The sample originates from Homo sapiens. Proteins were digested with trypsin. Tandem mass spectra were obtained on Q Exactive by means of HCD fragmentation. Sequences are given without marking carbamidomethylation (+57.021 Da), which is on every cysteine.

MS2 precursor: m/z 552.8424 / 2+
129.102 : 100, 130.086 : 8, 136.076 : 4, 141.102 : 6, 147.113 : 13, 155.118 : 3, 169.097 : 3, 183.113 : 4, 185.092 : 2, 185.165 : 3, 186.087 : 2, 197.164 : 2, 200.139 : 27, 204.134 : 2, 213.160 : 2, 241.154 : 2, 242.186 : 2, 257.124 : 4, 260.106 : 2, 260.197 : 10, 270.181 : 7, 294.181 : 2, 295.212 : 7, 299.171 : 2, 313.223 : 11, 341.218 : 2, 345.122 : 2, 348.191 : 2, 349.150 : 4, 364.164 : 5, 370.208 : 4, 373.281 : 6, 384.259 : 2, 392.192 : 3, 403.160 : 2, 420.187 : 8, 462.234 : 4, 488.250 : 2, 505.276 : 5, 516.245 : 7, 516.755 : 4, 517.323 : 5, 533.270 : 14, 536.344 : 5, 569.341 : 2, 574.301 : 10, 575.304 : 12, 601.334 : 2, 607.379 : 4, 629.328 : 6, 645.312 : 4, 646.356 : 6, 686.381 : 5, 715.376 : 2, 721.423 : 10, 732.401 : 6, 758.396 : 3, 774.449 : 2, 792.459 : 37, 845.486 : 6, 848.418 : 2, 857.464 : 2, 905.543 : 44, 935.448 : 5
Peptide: AKIANAYIIK, probability 0.99
PTMs: none | Calculated mass: 1103.6703 Da | Bond coverage: 9 of 9 | Protein's organism: Homo sapiens | Neutral mass: 1103.670 Da | Residues whose order the peaks leave open: none
Fragment annotation:
y1-H2O	129.102
y1-NH3	130.086
imm Y	136.076
y1	147.113
b2-NH3	183.113
int AN	186.087
b2	200.139
y2-H2O	242.186
int ANA	257.124
y2	260.197
b3-H2O	295.212
int IAN	299.171
b3	313.223
int AYI	348.191
int NAY	349.150
int IANA	370.208
y3	373.281
b4	384.259
int ANAY	420.187
int NAYI	462.234
y9²⁺	517.323
y4	536.344
b6	569.341
y5	607.379
b7-NH3	715.376
y6	721.423
b7	732.401
y7	792.459
b8	845.486
y8	905.543